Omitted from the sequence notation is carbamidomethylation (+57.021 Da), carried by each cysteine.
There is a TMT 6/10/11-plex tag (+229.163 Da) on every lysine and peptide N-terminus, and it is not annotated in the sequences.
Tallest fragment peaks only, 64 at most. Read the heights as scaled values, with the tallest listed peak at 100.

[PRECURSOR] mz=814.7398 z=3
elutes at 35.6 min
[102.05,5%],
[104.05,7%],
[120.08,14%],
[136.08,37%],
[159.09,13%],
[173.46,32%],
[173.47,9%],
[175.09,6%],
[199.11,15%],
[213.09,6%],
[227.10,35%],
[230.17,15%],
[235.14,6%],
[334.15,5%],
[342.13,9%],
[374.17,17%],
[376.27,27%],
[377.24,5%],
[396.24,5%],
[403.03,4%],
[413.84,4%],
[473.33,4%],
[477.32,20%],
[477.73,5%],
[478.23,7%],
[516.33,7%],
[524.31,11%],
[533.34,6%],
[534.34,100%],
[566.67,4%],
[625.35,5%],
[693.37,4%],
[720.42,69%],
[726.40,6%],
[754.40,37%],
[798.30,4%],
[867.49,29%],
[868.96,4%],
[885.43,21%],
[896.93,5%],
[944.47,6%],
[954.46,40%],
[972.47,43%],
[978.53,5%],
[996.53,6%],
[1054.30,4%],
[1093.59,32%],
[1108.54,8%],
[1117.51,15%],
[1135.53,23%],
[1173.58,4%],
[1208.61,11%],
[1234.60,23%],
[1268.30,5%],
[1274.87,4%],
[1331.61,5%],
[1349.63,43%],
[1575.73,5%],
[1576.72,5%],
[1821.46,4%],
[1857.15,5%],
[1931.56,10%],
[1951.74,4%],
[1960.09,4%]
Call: FFTEMSYVDPEFWGTK, probability 99%
Share of listed intensity explained: 82% | Backbone bonds with an ion: 15 of 15 | Source protein: Dipeptidyl peptidase 3 (CTHT_0009590, G0S0D1) | Protein positions: 642-657
Fragment assignments:
102.05  imm. E
104.05  imm. M
120.08  imm. F
136.08  imm. Y
159.09  imm. W
199.11  internal PE-CO
213.09  internal DP
227.10  internal PE
230.17  tag ion
334.15  internal FW
342.13  internal DPE
374.17  internal PEF
376.27  y1
377.24  b1
477.32  y2
516.33  y3-H2O
524.31  b2
534.34  y3
625.35  b3
720.42  y4
726.40  a4
754.40  b4
867.49  y5
885.43  b5
944.47  a6
954.46  b6-H2O
972.47  b6
978.53  y6-H2O
996.53  y6
1093.59  y7
1117.51  b7-H2O
1135.53  b7
1208.61  y8
1234.60  b8
1331.61  b9-H2O
1349.63  b9

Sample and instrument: The origin of the sample is Thermochaetoides thermophila. The study asks how the thermophilic fungus Chaetomium thermophilum adapts to high temperature. Mycelia grown for 3 days at the minimum, optimum and maximum growth temperatures (30, 50 and 55 °C) were compared by TMT-labelled quantitative proteomics and HILIC-enriched N-glycoproteomics. Recorded for this sample: strain: CGMCC 3.17990; material: mycelium; medium: CCM medium; time: 3 days growth; temperature: 30, 50 and 55 °C mixed in one TMT set; fraction: 8. Protease: trypsin. MS2 spectra: HCD, acquired on Q Exactive Plus.